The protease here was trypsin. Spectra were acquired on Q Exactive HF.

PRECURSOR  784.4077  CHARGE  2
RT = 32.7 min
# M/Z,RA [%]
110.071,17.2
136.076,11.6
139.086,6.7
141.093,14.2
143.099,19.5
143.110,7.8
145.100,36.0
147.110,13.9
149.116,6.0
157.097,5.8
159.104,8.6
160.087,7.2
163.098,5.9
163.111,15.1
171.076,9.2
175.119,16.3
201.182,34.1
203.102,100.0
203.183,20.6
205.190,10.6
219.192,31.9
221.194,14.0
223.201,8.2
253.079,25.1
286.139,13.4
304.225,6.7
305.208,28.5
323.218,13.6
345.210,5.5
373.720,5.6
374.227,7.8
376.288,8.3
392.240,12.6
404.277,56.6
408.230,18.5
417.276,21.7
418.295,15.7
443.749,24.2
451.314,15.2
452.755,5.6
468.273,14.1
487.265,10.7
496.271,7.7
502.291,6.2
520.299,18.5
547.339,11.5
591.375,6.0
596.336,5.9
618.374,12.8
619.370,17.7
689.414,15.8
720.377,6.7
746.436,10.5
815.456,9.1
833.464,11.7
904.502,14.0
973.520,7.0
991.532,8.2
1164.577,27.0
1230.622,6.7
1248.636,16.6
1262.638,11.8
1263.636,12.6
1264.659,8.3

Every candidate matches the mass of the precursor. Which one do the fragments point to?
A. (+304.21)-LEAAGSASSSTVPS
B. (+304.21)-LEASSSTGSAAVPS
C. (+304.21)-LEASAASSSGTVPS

(A)

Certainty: 0.99
Marked peaks:
* 203.102 = y2
* 418.295 = b1
* 547.339 = b2
* 618.374 = b3
* 689.414 = b4
* 746.436 = b5
* 833.464 = b6
* 904.502 = b7
* 991.532 = b8
* 815.456 = b6-H2O
* 973.520 = b8-H2O
* 1248.636 = b11-H2O